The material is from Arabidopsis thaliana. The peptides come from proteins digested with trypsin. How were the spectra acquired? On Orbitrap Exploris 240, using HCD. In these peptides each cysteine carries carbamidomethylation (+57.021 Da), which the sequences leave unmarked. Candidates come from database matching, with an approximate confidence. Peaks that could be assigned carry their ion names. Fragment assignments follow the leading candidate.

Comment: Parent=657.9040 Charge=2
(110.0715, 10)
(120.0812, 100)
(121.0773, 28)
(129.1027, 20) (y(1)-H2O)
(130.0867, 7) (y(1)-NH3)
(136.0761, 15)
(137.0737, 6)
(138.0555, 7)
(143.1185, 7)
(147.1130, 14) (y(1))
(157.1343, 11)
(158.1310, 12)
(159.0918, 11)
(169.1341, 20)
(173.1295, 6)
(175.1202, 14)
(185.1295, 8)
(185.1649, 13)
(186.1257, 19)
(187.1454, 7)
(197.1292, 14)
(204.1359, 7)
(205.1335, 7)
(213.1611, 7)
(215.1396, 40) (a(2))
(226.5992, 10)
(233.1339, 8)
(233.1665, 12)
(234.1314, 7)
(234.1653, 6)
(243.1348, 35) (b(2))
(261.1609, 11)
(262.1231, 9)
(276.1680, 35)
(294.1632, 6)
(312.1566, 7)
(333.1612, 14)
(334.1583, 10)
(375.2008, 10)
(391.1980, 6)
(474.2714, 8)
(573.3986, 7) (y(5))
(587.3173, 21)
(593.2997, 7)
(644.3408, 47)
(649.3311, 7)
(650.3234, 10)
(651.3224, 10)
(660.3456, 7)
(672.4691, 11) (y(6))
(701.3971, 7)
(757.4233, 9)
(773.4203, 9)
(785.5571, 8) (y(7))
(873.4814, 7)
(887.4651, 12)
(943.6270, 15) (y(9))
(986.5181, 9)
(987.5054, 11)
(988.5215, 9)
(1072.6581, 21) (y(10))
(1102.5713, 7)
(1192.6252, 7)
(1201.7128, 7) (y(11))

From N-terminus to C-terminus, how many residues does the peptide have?
Residue count: 12.

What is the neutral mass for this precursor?
1313.793 Da, the result of (m/z minus 1.00728) times 2.

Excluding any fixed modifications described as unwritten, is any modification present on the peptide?
No reportable modification.

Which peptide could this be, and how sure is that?
* IEESAIVLSLLK | 99%

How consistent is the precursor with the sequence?
We calculate m/z 657.8976, so the error is +9.7 ppm.

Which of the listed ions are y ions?
y1, y5, y6, y7, y9, y10 and y11.